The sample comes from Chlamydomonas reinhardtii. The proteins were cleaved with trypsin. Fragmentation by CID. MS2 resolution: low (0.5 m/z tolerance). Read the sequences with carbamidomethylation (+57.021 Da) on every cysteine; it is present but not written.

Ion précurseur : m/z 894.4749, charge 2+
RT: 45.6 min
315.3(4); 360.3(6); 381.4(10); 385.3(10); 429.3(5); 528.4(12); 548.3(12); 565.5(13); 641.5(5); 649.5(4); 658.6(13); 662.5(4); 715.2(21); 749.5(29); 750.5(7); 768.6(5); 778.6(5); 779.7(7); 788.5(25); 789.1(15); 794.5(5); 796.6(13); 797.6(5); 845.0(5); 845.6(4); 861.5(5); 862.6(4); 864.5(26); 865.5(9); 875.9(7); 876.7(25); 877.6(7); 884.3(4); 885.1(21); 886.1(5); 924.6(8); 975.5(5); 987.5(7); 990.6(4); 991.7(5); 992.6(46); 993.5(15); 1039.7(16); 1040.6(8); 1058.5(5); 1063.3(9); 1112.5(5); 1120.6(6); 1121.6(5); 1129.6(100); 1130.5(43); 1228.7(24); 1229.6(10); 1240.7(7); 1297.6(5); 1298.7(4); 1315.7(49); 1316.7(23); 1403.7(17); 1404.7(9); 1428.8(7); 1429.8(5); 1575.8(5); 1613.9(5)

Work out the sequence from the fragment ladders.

For the precursor at m/z 894.4749 in charge state 2+, the neutral mass is 1786.935 Da.

y ladder, starting at 19.018 for water plus a proton, read from the C-terminus:
y? 385.3: +366.3 = a gap of unknown composition
y? 548.3: +163.0 = Y
y? 662.5: +114.2 = N
y? 749.5: +87.0 = S
y? 864.5: +115.0 = D
y? 992.6: +128.1 = K/Q
y? 1129.6: +137.0 = H
y? 1228.7: +99.1 = V
y? 1315.7: +87.0 = S
y? 1428.8: +113.1 = L/I
y? 1575.8: +147.0 = F
Spacing between the final y ion and MH+: 212.1 = a gap that fits D + P, or L/I + V (order open)

Start at 1.007 (a proton) and follow the b series from the N-terminus:
b? 360.3: +359.3 = a gap of unknown composition
b? 796.6: +436.3 = a gap of unknown composition
b? 924.6: +128.0 = K/Q
b? 1039.7: +115.1 = D
b? 1240.7: +201.0 = a gap that fits N + S (order open)
b? 1403.7: +163.0 = Y
b? 1613.9: +210.2 = a gap that fits L/I + P (order open)
From the final b ion to the whole peptide (MH+ minus water): 156.0 = R

The steps fix <gap 212.1>FLSVH(K/Q)DSNY<gap 210.2>R, where a mass stands for residues that they leave open. L is written for L/I.

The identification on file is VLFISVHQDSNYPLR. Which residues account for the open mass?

VL weighs 212.152, for the gap of 212.1.
PL weighs 210.137, for the gap of 210.2.
Whole peptide: calculated 1786.937 Da, measured 1786.935.

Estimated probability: 99%
Peak labels:
mz,ion
360.3,b3
385.3,y3
548.3,y4
565.5,y9^2+
641.5,b6-H2O
658.6,y11^2+
662.5,y5
715.2,y12^2+
749.5,y6
750.5,y6 isotope
768.6,a7
778.6,b7-H2O
788.5,y13^2+
796.6,b7
797.6,b7 isotope
845.0,y14^2+
864.5,y7
865.5,y7 isotope
924.6,b8
975.5,y8-NH3
992.6,y8
993.5,y8 isotope
1039.7,b9
1040.6,b9 isotope
1112.5,y9-NH3
1129.6,y9
1130.5,y9 isotope
1228.7,y10
1229.6,y10 isotope
1240.7,b11
1297.6,y11-H2O
1315.7,y11
1316.7,y11 isotope
1403.7,b12
1404.7,b12 isotope
1428.8,y12
1429.8,y12 isotope
1575.8,y13
1613.9,b14